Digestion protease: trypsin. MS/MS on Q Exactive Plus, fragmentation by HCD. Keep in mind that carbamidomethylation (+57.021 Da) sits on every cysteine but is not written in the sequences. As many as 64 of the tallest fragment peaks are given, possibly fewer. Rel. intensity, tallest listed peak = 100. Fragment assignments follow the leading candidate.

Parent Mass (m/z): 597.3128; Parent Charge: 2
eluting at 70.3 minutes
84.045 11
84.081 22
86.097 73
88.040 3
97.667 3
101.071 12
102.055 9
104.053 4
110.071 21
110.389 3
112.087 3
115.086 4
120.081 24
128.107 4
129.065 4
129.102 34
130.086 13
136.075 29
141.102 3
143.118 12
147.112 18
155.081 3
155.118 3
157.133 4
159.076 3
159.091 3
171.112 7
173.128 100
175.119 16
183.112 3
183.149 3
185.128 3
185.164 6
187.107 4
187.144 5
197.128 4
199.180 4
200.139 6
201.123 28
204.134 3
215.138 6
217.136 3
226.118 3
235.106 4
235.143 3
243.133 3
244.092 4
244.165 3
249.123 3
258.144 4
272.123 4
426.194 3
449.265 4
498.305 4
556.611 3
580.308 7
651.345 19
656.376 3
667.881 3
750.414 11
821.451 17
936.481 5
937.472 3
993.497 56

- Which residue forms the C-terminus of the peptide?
  R, arginine.

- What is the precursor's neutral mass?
  It comes to 1192.611 Da, via (m/z − 1.00728) × 2.

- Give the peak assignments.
  175.12 → y_1
580.31 → y_4
651.35 → y_5
750.41 → y_6
821.45 → y_7
936.48 → y_8
993.50 → y_9
201.12 → b_2
258.14 → b_3
183.11 → b_2-H2O
426.19 → b_5-H2O
173.13 → a_2
143.12 → internal-AV-CO
171.11 → internal-AV
215.14 → internal-IE-CO
235.11 → internal-AY
243.13 → internal-IE
244.09 → internal-GDA
272.12 → internal-VGD
84.05 → E-H2O immonium
86.10 → L/I immonium
88.04 → D immonium
102.06 → E immonium
112.09 → R-NH3 immonium
136.08 → Y immonium

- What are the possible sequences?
  TVGDAVAYIER
ID confidence: 0.99